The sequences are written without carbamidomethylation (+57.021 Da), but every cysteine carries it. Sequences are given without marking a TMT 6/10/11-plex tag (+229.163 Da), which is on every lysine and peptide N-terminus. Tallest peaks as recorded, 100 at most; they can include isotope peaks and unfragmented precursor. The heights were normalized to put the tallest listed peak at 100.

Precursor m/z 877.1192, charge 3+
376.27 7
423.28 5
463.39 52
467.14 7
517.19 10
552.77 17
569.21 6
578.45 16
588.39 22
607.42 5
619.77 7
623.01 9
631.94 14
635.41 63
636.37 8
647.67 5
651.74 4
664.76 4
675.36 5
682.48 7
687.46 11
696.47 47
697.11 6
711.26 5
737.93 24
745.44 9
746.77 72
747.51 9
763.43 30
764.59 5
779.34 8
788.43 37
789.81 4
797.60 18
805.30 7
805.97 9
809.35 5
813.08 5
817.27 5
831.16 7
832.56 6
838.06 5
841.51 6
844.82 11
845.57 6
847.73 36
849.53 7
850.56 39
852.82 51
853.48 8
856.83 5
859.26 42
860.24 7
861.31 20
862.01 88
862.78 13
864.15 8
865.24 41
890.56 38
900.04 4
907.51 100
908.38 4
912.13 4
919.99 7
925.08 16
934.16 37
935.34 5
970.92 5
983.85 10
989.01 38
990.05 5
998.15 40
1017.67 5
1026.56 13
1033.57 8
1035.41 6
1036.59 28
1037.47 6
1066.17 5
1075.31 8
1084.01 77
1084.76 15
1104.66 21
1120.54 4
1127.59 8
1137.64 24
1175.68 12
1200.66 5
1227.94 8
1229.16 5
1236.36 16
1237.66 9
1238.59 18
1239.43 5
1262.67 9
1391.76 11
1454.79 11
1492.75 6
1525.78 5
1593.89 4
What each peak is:
m/z 376.27: y(1)
m/z 463.39: y(2)
m/z 578.45: y(3)
m/z 635.41: y(4)
m/z 763.43: y(5)
m/z 850.56: y(6)
m/z 907.51: y(7)
m/z 1036.59: y(8)
m/z 1137.64: y(9)
m/z 1238.59: y(10)
m/z 1454.79: y(12)
m/z 1525.78: y(13)
m/z 849.53: y(15)++
m/z 423.28: b(3)++
m/z 1033.57: b(5)
m/z 1104.66: b(6)
m/z 552.77: b(6)++
m/z 1175.68: b(7)
m/z 588.39: b(7)++
m/z 1262.67: b(8)
m/z 631.94: b(8)++
m/z 1391.76: b(9)
m/z 696.47: b(9)++
m/z 1492.75: b(10)
m/z 746.77: b(10)++
m/z 1593.89: b(11)
m/z 797.60: b(11)++
m/z 862.01: b(12)++
m/z 890.56: b(13)++
m/z 934.16: b(14)++
m/z 998.15: b(15)++
m/z 1026.56: b(16)++
m/z 1084.01: b(17)++
m/z 1127.59: b(18)++
m/z 745.44: y(5)-H2O
m/z 832.56: y(6)-H2O
m/z 1120.54: y(9)-NH3
m/z 687.46: b(9)-H2O++
m/z 737.93: b(10)-H2O++
m/z 925.08: b(14)-H2O++
m/z 989.01: b(15)-H2O++
m/z 1075.31: b(17)-H2O++
m/z 636.37: y(4) iso1
m/z 764.59: y(5) iso1
m/z 908.38: y(7) iso1
m/z 1037.47: y(8) iso1
m/z 1239.43: y(10) iso1
Candidates:
1) KEESTAASETTEGSQGDSK [confident]
Mods: only the fixed ones; Formula: C99[13C]12H184N25[15N]3O44; Theoretical neutral mass: 2628.3335 Da; Mass error: +0.9 ppm; Bonds covered: 16 of 18; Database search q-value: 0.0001; Taxon: Homo sapiens; Measured neutral mass: 2628.336 Da; Residues whose order the peaks leave open: K1-E3

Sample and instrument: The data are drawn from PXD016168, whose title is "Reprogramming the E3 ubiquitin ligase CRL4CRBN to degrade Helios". Sample origin: Homo sapiens. Conditions of this sample: run type: fraction series; strain: Jurkat; material: cells; health: T-cell acute lymphoblastic leukemia cell line; time: 4 hours; tmt channels: vehicle (DMSO) x3, ALV1 1 µM, ALV2 1 µM; fraction: 14. Peptides were generated by digestion with trypsin. The fragmentation method was CID, and the measurements were made on Orbitrap Fusion Lumos. Expect fragment mass errors of up to 0.5 m/z.